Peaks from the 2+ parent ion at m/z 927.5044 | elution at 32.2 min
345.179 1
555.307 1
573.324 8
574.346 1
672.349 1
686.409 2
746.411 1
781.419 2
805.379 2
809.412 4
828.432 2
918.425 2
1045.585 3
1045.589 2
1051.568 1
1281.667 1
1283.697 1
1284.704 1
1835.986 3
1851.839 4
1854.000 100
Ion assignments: 345.179 y(3)-H2O | 555.307 y(5)-H2O | 573.324 y(5) | 672.349 b(6) | 686.409 y(6) | 746.411 b(13) 2+ | 781.419 a(7) | 809.412 b(7) | 1045.589 y(9) | 1281.667 b(11) | 1283.697 y(11) | 1284.704 y(11) iso1 | 1854.000 precursor
Top hit: AKEEITHPYVIPLESK
Confidence: fairly high, 90%
Other possibilities: n/a
Chemical formula: C85H136N20O26; Calculated mass: 1852.9935 Da; Intensity explained: 88%; Backbone bonds with an ion: 6 of 15; Organism: Caulobacter vibrioides; Neutral mass: 1852.994 Da; Order not shown by the fragments: A1-I5, P8-V10, P12-L13, E14-K16

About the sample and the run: The biological source of the sample is Caulobacter vibrioides NA1000. Protease for the digest: trypsin. Instrument for these spectra: timsTOF Pro.